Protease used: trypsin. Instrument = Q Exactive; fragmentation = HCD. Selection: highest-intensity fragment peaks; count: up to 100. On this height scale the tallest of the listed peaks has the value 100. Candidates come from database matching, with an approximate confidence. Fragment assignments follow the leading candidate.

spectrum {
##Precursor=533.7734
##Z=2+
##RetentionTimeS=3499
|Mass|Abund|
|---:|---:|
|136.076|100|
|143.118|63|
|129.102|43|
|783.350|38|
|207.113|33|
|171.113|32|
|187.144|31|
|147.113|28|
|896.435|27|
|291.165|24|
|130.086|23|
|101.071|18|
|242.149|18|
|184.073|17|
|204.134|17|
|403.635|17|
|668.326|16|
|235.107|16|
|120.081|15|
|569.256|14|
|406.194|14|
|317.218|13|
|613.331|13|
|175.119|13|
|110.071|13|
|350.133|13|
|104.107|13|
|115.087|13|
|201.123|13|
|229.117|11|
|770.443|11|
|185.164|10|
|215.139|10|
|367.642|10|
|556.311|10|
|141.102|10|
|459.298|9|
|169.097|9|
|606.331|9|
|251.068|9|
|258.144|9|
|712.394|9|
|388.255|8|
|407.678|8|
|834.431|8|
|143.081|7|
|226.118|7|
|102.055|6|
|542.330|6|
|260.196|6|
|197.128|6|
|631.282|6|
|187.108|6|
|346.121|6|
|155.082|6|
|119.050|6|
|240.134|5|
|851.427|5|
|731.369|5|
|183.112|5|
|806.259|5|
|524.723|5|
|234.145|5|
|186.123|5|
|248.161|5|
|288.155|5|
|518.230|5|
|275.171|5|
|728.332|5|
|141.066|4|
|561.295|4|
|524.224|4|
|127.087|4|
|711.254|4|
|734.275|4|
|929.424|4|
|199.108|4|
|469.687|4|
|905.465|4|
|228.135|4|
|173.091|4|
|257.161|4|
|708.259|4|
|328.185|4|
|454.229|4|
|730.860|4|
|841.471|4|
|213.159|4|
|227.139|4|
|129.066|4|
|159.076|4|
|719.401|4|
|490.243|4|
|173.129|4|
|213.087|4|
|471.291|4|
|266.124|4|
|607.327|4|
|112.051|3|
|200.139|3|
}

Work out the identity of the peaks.
- 129.102: y1-H2O
- 130.086: y1-NH3
- 136.076: imm(Y)
- 143.118: a2
- 147.113: y1
- 171.113: b2
- 234.145: y2
- 291.165: y3
- 328.185: internal-VID
- 406.194: y4
- 569.256: y5
- 668.326: y6
- 783.350: y7
- 896.435: y8

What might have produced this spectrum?
1. AVIDVYDGSK, very high, 99%